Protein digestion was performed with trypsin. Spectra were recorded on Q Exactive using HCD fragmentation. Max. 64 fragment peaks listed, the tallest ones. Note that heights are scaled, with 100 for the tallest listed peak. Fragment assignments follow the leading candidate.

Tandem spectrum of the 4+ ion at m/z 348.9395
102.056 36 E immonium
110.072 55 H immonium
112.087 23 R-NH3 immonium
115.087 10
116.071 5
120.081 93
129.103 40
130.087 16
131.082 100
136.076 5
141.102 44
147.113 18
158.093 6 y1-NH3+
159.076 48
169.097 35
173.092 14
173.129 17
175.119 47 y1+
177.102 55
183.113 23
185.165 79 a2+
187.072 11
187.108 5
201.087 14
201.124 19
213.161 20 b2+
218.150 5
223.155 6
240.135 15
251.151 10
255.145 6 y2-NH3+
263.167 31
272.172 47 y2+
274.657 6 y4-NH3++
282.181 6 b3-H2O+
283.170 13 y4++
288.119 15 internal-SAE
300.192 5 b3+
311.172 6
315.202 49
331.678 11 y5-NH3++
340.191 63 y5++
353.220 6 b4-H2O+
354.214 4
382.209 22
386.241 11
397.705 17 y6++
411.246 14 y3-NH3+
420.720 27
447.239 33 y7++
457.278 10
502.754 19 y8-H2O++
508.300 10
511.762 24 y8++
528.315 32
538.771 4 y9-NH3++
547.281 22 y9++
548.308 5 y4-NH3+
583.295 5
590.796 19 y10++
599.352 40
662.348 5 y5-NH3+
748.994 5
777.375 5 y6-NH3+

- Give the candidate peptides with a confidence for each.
  VLSAEVDNHRPR, firm, 99%

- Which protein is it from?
  Spectrin beta chain (BOX15_Mlig013263g1, A0A267FG89), residues 1536 to 1547 (other genes whose proteins hold it: 6).